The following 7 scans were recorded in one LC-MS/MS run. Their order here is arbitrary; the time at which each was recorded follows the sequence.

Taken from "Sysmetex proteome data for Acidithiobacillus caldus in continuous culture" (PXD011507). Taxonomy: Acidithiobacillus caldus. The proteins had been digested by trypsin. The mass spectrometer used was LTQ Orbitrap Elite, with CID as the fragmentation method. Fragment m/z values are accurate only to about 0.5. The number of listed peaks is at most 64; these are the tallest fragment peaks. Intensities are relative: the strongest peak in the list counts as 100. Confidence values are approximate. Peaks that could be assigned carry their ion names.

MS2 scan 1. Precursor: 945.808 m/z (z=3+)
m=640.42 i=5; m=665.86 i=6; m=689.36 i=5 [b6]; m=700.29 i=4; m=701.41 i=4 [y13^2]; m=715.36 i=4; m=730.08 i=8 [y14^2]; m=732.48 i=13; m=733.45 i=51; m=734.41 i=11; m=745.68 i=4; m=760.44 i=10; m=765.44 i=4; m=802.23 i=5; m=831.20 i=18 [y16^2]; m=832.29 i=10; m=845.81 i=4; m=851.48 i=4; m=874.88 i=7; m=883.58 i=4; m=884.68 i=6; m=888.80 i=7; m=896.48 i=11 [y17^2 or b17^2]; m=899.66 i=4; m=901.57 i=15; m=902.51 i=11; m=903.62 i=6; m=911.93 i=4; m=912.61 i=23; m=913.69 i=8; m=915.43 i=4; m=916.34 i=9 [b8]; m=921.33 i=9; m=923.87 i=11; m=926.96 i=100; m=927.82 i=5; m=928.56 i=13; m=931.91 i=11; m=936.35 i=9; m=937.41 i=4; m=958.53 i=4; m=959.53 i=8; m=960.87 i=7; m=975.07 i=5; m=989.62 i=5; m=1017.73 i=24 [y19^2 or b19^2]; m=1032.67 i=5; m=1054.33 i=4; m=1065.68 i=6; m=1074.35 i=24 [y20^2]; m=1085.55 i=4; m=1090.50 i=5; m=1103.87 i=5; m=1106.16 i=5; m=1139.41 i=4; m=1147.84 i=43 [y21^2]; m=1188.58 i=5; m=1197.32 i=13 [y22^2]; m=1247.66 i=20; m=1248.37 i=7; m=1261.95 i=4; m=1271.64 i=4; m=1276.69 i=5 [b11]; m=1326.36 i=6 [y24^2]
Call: IAEEVFLNQMTTGAGNDIERATDLAR [0.99]
tR = 68.1 min

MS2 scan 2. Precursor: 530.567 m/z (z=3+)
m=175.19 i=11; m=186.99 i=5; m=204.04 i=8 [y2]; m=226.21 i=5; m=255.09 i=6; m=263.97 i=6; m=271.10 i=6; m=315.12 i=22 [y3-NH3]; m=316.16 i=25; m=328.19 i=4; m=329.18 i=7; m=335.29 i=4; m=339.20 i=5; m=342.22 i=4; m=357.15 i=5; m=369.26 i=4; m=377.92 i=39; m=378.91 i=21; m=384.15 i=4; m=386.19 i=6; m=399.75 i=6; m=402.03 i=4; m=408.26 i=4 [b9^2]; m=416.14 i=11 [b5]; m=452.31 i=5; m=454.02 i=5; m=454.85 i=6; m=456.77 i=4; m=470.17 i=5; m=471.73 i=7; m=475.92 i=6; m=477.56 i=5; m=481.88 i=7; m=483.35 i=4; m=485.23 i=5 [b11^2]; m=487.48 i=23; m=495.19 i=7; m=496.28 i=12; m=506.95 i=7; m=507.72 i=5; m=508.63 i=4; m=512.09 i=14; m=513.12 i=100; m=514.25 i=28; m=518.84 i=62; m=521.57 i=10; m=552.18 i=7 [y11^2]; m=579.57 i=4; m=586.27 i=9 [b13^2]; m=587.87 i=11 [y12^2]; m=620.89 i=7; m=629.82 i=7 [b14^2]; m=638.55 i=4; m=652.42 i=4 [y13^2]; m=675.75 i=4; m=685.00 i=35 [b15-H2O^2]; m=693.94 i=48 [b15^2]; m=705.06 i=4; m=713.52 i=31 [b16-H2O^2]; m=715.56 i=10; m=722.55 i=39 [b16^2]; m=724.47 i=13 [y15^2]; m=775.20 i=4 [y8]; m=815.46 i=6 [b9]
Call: AASGEAGRDPGSDSQGQ [0.99]
tR = 6.3 min

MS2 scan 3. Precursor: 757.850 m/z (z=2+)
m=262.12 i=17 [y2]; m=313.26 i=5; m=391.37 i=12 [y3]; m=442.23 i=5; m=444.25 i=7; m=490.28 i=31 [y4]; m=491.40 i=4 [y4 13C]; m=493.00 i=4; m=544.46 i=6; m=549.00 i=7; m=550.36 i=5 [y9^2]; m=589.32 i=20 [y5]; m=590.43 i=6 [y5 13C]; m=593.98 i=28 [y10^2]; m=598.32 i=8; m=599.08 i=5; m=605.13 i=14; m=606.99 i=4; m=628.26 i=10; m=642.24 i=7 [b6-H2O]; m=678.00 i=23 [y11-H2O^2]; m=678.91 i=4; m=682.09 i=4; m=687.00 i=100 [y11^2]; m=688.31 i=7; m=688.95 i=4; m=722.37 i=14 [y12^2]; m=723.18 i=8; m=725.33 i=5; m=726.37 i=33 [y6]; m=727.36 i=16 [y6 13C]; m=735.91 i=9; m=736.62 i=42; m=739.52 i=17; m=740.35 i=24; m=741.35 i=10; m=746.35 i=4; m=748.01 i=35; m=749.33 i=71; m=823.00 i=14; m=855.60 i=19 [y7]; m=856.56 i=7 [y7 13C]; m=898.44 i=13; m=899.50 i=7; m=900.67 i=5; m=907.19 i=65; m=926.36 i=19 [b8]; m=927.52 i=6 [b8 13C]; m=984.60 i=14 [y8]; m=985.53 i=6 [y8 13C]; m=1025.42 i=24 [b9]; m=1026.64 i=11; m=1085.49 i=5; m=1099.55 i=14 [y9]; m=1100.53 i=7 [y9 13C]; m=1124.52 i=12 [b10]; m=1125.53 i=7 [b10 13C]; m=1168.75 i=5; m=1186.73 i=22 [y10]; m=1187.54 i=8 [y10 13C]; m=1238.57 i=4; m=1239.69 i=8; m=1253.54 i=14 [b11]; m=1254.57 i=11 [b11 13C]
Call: AAWSDEEHVVESR [0.99]
tR = 36.4 min

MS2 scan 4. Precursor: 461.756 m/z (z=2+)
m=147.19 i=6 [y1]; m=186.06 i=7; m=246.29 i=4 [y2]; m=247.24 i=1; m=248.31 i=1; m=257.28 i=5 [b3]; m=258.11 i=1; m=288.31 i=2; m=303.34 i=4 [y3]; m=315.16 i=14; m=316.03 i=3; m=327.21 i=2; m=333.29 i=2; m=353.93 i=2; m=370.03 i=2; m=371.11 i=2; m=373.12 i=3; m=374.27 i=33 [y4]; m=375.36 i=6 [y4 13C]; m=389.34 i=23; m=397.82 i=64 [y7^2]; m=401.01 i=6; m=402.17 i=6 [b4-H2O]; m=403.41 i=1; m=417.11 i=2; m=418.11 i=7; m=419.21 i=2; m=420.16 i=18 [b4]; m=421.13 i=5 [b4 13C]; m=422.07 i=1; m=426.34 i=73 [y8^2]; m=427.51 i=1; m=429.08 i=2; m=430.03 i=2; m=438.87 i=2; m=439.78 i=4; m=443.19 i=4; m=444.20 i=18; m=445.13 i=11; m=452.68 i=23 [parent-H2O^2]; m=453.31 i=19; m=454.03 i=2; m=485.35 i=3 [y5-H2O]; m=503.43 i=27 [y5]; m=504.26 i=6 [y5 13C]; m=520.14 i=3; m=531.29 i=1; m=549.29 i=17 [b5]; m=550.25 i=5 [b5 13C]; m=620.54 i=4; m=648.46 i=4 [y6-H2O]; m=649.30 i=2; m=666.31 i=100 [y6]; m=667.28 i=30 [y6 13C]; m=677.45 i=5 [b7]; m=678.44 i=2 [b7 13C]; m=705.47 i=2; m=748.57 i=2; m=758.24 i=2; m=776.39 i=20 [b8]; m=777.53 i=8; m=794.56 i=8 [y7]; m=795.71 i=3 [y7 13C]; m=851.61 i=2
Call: AGKYEAGVK [0.99]
tR = 19.4 min

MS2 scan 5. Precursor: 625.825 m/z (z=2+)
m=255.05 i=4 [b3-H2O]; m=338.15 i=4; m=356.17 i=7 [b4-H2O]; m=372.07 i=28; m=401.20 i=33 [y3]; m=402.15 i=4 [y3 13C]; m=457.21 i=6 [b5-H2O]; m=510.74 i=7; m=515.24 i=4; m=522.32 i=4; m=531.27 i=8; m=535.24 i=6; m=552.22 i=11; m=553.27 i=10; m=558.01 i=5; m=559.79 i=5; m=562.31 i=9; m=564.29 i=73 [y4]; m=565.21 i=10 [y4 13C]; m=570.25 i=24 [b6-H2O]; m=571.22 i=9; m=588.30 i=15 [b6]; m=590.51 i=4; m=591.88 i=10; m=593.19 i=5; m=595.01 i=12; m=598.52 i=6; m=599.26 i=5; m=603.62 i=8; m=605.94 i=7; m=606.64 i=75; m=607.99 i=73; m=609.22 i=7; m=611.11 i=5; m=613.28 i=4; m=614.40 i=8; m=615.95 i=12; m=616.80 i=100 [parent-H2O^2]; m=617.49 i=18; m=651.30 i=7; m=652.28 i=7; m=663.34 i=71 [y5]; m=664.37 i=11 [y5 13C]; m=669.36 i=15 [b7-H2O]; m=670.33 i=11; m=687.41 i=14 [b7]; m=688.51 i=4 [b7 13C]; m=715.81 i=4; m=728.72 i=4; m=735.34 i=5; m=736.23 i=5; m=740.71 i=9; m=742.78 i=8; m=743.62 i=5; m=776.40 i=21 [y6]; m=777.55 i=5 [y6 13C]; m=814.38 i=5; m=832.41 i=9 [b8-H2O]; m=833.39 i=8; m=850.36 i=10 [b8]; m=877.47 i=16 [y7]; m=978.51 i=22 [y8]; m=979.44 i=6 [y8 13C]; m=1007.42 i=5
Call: NGTTTIVYPER [0.99]
tR = 36.2 min

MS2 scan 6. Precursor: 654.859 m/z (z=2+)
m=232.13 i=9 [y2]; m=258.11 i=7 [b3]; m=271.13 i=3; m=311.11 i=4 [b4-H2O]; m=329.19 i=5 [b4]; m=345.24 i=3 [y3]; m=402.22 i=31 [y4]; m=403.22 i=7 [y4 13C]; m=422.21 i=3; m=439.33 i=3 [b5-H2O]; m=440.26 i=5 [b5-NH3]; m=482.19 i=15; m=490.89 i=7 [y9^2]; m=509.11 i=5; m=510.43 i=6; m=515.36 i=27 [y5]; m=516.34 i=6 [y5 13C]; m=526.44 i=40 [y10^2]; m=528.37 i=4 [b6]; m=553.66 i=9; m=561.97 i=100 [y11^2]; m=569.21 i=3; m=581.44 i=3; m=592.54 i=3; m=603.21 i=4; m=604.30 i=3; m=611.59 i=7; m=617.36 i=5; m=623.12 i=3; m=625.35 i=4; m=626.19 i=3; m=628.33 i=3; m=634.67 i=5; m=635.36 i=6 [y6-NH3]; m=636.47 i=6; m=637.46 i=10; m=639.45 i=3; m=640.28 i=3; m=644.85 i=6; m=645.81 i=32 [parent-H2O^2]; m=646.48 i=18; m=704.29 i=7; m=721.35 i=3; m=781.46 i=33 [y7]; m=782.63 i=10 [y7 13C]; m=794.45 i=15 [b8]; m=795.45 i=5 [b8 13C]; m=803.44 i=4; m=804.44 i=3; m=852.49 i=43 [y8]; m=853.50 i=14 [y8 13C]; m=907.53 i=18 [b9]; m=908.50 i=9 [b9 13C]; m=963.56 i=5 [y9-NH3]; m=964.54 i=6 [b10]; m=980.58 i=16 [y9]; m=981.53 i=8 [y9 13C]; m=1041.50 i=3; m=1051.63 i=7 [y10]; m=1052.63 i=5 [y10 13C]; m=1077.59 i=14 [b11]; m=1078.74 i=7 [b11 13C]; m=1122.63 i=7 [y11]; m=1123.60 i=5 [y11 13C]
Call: SVAAQAEHLGIGR [0.99]
tR = 37.0 min

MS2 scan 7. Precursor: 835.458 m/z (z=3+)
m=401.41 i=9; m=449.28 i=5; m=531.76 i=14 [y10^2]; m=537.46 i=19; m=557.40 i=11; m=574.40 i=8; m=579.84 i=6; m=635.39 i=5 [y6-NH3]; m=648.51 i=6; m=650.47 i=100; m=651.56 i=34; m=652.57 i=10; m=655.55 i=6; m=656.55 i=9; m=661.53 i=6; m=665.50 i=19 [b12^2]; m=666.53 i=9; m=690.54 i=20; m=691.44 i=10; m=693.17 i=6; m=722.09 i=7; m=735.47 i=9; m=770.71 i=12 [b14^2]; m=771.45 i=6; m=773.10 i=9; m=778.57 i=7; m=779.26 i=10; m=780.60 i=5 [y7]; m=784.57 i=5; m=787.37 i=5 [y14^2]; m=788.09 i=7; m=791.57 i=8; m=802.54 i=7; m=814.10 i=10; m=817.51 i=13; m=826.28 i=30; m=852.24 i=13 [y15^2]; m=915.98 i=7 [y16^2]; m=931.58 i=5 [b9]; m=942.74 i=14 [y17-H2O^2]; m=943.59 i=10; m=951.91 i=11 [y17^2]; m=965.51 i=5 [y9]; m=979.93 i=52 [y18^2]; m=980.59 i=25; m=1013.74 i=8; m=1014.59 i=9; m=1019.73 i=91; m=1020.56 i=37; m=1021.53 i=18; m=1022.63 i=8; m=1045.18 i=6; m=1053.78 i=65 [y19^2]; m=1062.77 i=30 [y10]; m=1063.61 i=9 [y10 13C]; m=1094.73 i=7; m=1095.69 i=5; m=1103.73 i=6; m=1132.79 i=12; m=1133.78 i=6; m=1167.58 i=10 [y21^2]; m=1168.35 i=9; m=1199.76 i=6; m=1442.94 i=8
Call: VAEVFGAQELERLPGQQAIGHVR [0.99]
tR = 55.8 min